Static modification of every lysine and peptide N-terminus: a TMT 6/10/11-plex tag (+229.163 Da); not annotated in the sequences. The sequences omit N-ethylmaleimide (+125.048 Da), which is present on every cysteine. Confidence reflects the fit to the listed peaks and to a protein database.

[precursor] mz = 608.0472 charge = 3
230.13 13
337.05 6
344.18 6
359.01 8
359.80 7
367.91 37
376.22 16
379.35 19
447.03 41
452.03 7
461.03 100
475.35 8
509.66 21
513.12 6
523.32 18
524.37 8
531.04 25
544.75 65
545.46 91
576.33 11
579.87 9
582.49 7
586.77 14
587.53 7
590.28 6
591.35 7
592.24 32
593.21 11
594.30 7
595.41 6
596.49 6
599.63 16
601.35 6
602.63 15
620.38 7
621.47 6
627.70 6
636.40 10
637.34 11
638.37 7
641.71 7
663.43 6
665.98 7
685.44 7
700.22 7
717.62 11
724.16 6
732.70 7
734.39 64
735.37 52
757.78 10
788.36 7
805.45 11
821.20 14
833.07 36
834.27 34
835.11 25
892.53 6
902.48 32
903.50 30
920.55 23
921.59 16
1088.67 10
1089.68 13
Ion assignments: 376.22 = y1; 523.32 = y2; 637.34 = y3; 734.39 = y4; 367.91 = y4^2+; 805.45 = y5; 902.48 = y6; 379.35 = b3^2+; 920.55 = b4; 461.03 = b4^2+; 509.66 = b5^2+; 1088.67 = b6; 544.75 = b6^2+; 620.38 = y3-17; 788.36 = y5-17; 892.53 = a4; 524.37 = y2 isotope; 921.59 = b4 isotope
Leading candidate: KIGYPAPNFK (0.99)
Calculated mass: 1821.1121 Da
Precursor error: +4.2 ppm
Bonds covered: 7 of 9
Taxon: Mus musculus
Cleavage: one end was not made by the enzyme
Order not shown by the fragments: K1-G3

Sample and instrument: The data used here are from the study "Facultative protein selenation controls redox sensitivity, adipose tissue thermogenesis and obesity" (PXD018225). The sample was taken from Mus musculus. Proteins were subjected to digestion with trypsin. Tandem mass spectra were obtained on LTQ Orbitrap Velos by means of CID fragmentation. Expect fragment mass errors of up to 0.5 m/z.